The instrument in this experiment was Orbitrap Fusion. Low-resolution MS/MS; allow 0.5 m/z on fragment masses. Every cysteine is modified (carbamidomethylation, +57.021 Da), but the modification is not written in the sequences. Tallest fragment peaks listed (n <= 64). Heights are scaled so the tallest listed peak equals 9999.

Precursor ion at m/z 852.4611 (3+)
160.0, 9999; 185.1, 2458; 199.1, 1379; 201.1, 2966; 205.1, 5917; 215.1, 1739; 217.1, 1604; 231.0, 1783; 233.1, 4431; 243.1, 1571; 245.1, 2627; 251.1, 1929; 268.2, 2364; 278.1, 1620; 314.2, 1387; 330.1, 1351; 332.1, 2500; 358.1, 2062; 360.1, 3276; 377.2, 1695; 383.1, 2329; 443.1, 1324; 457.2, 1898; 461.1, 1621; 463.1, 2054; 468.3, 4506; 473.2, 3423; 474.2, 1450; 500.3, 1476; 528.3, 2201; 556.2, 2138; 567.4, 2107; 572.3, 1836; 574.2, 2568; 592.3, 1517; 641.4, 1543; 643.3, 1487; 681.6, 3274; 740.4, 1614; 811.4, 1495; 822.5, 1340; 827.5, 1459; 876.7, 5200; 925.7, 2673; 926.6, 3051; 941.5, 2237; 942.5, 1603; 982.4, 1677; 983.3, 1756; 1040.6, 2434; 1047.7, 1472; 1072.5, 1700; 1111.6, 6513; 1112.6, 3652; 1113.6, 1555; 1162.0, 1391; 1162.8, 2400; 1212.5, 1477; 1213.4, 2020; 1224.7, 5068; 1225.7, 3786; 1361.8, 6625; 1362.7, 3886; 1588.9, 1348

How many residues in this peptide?
The peptide is 22 residues long.

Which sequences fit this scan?
MTDDELVYNIHLAVNFLVSLLK[+8.0142] (confidence 0.99)

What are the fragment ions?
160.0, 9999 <unknown>; 185.1, 2458 <unknown>; 199.1, 1379 <unknown>; 201.1, 2966 <unknown>; 205.1, 5917 <a2>; 215.1, 1739 <b2-H2O>; 217.1, 1604 <unknown>; 231.0, 1783 <unknown>; 233.1, 4431 <b2>; 243.1, 1571 <unknown>; 245.1, 2627 <unknown>; 251.1, 1929 <y2-NH3>; 268.2, 2364 <y2>; 278.1, 1620 <unknown>; 314.2, 1387 <unknown>; 330.1, 1351 <b3-H2O>; 332.1, 2500 <unknown>; 358.1, 2062 <unknown>; 360.1, 3276 <unknown>; 377.2, 1695 <unknown>; 383.1, 2329 <unknown>; 443.1, 1324 <unknown>; 457.2, 1898 <unknown>; 461.1, 1621 <unknown>; 463.1, 2054 <b4>; 468.3, 4506 <y4>; 473.2, 3423 <unknown>; 474.2, 1450 <unknown>; 500.3, 1476 <unknown>; 528.3, 2201 <unknown>; 556.2, 2138 <y10++>; 567.4, 2107 <y5>; 572.3, 1836 <unknown>; 574.2, 2568 <b5-H2O>; 592.3, 1517 <b5>; 641.4, 1543 <unknown>; 643.3, 1487 <unknown>; 681.6, 3274 <y12++>; 740.4, 1614 <unknown>; 811.4, 1495 <unknown>; 822.5, 1340 <unknown>; 827.5, 1459 <y7>; 876.7, 5200 <y15++>; 925.7, 2673 <unknown>; 926.6, 3051 <unknown>; 941.5, 2237 <y8>; 942.5, 1603 <y8 isotope>; 982.4, 1677 <y17++>; 983.3, 1756 <unknown>; 1040.6, 2434 <y9>; 1047.7, 1472 <unknown>; 1072.5, 1700 <unknown>; 1111.6, 6513 <y10>; 1112.6, 3652 <y10 isotope>; 1113.6, 1555 <unknown>; 1162.0, 1391 <y20++>; 1162.8, 2400 <unknown>; 1212.5, 1477 <y21++>; 1213.4, 2020 <unknown>; 1224.7, 5068 <y11>; 1225.7, 3786 <y11 isotope>; 1361.8, 6625 <y12>; 1362.7, 3886 <y12 isotope>; 1588.9, 1348 <y14>

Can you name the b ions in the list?
b2, b4 and b5.

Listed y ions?
y2, y4, y5, y7, y8, y9, y10, y11, y12, y14, y15, y17, y20 and y21.

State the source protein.
Large ribosomal subunit protein uL1 (RPL10A, P62906), residues 174 to 195.